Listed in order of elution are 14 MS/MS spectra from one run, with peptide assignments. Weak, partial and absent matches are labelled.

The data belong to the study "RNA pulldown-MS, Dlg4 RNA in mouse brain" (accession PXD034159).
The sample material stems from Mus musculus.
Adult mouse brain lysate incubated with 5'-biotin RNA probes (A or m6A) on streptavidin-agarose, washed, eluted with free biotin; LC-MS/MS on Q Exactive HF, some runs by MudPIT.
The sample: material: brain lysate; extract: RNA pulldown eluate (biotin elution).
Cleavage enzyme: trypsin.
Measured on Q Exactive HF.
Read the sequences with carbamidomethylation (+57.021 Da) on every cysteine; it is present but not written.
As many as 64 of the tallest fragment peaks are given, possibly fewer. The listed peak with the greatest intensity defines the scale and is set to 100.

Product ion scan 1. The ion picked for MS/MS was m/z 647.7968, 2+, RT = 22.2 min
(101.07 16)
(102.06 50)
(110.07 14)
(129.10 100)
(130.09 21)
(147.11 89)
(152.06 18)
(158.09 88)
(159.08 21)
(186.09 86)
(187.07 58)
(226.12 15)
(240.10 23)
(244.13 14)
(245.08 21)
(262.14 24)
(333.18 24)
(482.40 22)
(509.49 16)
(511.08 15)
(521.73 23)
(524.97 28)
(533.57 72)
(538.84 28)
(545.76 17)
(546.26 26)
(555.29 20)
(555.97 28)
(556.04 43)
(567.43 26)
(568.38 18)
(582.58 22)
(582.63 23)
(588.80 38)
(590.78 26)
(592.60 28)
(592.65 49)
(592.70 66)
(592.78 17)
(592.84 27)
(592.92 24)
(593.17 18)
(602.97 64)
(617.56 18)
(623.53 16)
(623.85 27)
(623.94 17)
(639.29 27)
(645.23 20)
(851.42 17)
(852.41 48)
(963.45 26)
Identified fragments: none
First choice: unidentified
Neutral mass: 1293.579 Da

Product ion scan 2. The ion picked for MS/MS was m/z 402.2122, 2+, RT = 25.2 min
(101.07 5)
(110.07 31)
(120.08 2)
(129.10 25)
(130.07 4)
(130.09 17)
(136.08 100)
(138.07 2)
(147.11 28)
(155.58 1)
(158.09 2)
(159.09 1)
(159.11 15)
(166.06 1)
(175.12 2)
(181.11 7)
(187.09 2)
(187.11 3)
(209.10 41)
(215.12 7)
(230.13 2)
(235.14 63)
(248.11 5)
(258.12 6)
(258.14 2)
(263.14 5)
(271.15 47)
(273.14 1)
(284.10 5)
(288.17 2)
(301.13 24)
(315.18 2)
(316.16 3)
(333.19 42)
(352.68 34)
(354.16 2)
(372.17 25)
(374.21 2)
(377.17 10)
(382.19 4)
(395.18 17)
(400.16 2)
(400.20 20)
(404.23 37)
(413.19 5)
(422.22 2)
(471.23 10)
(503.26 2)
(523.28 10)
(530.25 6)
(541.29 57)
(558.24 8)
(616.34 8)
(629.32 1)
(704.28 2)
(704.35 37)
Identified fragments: none
First choice: no confident match
Neutral mass: 802.410 Da

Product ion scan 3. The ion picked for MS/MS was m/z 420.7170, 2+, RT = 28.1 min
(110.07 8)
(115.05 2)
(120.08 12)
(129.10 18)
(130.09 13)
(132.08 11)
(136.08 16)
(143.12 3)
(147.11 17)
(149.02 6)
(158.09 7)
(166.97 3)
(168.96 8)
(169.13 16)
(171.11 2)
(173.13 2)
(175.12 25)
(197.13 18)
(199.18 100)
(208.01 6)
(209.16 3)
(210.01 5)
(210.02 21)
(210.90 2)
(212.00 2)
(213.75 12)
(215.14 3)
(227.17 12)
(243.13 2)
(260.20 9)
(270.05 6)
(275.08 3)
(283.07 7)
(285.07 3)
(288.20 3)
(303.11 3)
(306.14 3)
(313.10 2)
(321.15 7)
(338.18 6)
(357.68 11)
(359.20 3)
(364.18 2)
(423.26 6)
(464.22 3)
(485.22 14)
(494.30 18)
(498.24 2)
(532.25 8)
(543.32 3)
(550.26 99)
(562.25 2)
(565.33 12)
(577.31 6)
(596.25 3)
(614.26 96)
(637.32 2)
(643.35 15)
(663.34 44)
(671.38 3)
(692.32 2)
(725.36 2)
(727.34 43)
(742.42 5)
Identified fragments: none
First choice: unknown
Neutral mass: 839.419 Da

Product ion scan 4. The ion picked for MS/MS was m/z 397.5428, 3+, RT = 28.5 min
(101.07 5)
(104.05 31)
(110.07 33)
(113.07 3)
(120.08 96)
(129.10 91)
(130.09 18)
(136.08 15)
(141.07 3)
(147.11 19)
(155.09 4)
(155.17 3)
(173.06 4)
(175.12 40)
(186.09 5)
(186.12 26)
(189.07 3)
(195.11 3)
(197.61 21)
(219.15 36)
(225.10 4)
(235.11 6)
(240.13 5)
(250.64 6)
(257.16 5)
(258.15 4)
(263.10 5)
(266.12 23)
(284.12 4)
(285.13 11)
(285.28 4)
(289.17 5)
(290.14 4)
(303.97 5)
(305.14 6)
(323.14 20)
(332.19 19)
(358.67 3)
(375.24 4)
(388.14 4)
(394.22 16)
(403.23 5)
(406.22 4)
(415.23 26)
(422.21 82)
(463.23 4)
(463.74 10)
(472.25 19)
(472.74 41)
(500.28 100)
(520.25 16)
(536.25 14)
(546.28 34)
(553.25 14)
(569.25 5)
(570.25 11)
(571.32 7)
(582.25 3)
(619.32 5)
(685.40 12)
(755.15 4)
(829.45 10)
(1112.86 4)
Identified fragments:
500.28,y4
175.12,y1
546.28,y9++
110.07,immonium H
250.64,y4++
403.23,y3
290.14,y2
First choice: VEEVPHPLDR
Match confidence: 70%
Alternatives: another sequence or form (confidence 30%)
Neutral mass: 1189.607 Da

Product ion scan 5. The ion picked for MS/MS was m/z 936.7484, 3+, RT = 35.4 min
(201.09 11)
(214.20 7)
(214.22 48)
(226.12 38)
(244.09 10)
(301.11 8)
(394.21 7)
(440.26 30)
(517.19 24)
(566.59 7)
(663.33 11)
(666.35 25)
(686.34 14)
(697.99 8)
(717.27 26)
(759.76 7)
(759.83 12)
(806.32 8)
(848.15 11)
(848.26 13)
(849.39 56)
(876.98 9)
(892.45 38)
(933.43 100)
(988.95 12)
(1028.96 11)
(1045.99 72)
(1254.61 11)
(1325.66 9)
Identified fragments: none
First choice: unassigned
Neutral mass: 2807.223 Da
A peptide near this m/z would explain some peaks: AETDQGDPQPAPCDAPAGHPEPEPPAR/3 at m/z 936.41, with b2 201.09, y4 440.26, y6 666.35, b7 717.27, y8 892.45, y12 1254.61, y13 1325.66

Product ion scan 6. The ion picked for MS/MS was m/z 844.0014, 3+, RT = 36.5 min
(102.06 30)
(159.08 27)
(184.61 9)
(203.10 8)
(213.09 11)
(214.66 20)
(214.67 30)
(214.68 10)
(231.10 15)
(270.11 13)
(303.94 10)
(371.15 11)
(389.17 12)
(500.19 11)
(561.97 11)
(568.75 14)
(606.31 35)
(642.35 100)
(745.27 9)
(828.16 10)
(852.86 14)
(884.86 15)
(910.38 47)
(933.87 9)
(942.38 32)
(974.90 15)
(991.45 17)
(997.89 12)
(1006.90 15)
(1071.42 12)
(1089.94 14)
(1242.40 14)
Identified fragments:
102.06,immonium E
852.86,y14++
213.09,a2
First choice: [-17.0265]-QECKCHGMSGSCTVRTCWM[+15.9949]R
Match confidence: 30%
Alternatives: [-17.0265]-QECKCHGM[+15.9949]SGSCTVRTCWMR (confidence 30%); another sequence or form (confidence 40%)
Same sequence; the site is what is uncertain.
Neutral mass: 2528.982 Da

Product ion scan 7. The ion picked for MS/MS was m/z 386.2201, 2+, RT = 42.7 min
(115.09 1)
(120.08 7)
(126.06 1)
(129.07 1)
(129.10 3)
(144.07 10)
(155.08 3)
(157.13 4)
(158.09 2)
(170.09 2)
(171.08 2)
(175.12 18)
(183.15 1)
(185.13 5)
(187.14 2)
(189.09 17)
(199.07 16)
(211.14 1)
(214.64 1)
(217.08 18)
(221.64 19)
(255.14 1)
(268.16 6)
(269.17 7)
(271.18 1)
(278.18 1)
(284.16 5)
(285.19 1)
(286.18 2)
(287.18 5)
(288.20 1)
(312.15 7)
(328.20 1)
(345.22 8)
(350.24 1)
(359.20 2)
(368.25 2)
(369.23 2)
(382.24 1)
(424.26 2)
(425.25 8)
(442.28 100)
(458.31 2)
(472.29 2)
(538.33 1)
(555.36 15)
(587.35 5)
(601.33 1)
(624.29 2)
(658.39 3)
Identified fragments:
442.28,y4
221.64,y4++
217.08,b2
175.12,y1
189.09,a2
199.07,b2-H2O
555.36,y5
345.22,y3
425.25,y4-NH3
312.15,b3-H2O
268.16,internal LPG
155.08,internal PG
424.26,y4-H2O
158.09,y1-NH3
278.18,y5++
328.20,y3-NH3
271.18,y2-NH3
183.15,internal LP-CO
211.14,internal LP
288.20,y2
538.33,y5-NH3
First choice: DTLPGLR
Match confidence: 90%
Modifications: none
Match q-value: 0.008
Neutral mass: 770.426 Da

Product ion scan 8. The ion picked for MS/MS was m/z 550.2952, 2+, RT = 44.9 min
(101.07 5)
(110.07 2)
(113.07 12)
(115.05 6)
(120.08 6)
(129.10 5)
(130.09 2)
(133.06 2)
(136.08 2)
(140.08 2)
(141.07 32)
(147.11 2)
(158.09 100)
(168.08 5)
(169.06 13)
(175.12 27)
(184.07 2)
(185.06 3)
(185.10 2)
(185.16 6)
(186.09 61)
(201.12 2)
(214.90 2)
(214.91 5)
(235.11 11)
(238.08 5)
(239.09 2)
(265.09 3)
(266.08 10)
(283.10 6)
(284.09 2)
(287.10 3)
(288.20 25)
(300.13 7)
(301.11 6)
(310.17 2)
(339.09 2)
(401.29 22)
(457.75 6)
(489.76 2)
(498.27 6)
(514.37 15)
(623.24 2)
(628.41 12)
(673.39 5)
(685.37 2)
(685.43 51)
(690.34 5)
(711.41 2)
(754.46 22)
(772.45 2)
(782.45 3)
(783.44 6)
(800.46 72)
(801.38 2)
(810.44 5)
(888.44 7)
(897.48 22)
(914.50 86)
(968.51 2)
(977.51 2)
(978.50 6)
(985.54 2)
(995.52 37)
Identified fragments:
158.09,a2
914.50,y8
186.09,b2
897.48,y8-NH3
169.06,b2-NH3
457.75,y8++
101.07,immonium Q
168.08,b2-H2O
129.10,y1-H2O
985.54,y9
147.11,y1
968.51,y9-NH3
711.41,y6-NH3
130.09,y1-NH3
First choice: NAEGSLPQRK
Match confidence: 25%
Alternatives: another sequence or form (confidence 75%)
Neutral mass: 1098.576 Da

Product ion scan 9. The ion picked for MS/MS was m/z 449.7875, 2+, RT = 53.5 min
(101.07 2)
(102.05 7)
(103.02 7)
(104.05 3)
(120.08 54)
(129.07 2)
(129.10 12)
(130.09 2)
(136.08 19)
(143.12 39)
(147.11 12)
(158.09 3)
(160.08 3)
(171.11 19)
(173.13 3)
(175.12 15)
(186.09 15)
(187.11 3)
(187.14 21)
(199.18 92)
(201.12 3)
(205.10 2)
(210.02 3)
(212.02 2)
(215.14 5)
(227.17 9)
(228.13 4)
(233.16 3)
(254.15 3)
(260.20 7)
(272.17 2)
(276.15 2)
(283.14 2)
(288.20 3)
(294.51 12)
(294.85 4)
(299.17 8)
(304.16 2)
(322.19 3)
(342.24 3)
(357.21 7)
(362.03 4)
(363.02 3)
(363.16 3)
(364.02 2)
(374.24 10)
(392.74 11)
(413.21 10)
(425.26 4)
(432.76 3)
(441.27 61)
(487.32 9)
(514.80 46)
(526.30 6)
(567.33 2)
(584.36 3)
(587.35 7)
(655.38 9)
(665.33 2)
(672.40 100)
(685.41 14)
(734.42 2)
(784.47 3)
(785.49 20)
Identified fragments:
672.40,y6
199.18,a2
143.12,internal IG-CO
785.49,y7
171.11,internal IG
186.09,internal GQ
147.11,y1
129.10,y1-H2O
413.21,internal GQLN
374.24,y3
227.17,b2
655.38,y6-NH3
487.32,y4
299.17,internal IGQ
357.21,y3-NH3
260.20,y2
228.13,internal LN
158.09,internal GQ-CO
101.07,immonium Q
130.09,y1-NH3
First choice: LIGQLNLK
Match confidence: 95%
Modifications: none
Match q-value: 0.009
Neutral mass: 897.560 Da

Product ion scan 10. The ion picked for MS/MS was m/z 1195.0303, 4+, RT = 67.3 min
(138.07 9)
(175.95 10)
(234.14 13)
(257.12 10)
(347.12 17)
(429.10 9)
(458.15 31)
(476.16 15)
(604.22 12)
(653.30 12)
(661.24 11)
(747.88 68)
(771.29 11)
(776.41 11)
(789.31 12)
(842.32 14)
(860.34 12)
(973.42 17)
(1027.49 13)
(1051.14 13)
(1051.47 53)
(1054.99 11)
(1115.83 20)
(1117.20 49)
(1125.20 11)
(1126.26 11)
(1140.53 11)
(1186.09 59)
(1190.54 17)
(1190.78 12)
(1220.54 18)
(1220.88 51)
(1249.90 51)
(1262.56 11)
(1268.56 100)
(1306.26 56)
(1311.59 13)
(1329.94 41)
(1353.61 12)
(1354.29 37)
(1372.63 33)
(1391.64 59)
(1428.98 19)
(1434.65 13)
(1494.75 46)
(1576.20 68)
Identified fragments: none
First choice: no reliable match
Neutral mass: 4776.092 Da

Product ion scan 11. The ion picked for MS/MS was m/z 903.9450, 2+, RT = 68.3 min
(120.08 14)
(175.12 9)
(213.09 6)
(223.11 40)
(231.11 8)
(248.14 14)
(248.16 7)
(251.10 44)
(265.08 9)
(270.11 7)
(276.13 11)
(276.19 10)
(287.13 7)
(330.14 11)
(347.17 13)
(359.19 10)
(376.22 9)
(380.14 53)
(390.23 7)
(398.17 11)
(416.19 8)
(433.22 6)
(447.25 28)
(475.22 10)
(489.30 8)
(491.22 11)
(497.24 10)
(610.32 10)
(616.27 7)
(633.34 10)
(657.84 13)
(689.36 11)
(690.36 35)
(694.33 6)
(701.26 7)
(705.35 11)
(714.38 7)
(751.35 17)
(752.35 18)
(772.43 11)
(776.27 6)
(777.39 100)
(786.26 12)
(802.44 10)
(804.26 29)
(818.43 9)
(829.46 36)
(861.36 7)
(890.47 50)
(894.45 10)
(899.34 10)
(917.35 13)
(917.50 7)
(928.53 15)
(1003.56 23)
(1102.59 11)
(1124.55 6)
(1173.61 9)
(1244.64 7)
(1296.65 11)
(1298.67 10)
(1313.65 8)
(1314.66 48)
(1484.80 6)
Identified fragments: none
First choice: unassigned
Neutral mass: 1805.875 Da

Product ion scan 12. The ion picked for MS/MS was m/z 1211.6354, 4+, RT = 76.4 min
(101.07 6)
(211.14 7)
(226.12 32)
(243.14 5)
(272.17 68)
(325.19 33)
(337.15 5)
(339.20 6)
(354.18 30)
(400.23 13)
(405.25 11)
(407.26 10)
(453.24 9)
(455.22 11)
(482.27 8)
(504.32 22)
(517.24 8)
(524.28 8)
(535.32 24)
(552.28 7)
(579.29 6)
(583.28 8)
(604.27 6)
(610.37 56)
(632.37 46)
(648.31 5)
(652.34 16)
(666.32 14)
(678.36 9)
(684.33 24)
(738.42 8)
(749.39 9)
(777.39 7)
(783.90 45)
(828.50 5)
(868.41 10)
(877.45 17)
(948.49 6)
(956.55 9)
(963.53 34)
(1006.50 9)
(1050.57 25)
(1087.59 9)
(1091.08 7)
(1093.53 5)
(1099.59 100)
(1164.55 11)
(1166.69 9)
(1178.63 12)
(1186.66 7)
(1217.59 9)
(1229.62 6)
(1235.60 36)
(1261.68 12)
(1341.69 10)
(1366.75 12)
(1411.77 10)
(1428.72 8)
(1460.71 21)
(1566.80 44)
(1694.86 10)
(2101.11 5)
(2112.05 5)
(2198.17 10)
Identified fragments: none
First choice: none found
Neutral mass: 4842.512 Da

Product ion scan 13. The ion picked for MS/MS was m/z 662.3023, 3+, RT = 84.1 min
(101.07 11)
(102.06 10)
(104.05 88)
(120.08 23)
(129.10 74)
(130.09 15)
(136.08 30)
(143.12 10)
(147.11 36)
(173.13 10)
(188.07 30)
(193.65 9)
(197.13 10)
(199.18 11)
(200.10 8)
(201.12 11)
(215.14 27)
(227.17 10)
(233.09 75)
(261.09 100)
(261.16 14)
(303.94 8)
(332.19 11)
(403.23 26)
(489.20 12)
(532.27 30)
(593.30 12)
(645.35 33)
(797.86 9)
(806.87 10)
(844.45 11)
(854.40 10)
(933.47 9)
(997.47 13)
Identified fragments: none
First choice: no confident match
Neutral mass: 1983.885 Da

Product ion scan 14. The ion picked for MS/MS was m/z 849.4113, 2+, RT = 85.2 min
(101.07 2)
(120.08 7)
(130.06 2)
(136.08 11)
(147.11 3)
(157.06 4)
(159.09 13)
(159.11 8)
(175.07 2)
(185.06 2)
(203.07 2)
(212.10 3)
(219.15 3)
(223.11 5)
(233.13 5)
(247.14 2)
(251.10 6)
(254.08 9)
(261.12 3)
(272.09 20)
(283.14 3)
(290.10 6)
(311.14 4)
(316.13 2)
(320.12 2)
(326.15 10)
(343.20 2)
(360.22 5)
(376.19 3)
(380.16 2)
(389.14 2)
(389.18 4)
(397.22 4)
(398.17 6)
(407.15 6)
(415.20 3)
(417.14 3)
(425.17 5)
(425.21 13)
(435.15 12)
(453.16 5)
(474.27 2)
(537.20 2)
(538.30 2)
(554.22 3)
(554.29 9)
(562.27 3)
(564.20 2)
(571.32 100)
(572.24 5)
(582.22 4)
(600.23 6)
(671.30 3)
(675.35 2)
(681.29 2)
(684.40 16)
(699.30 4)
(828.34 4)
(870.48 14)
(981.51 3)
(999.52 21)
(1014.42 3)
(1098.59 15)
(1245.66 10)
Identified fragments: none
First choice: unidentified
Neutral mass: 1696.808 Da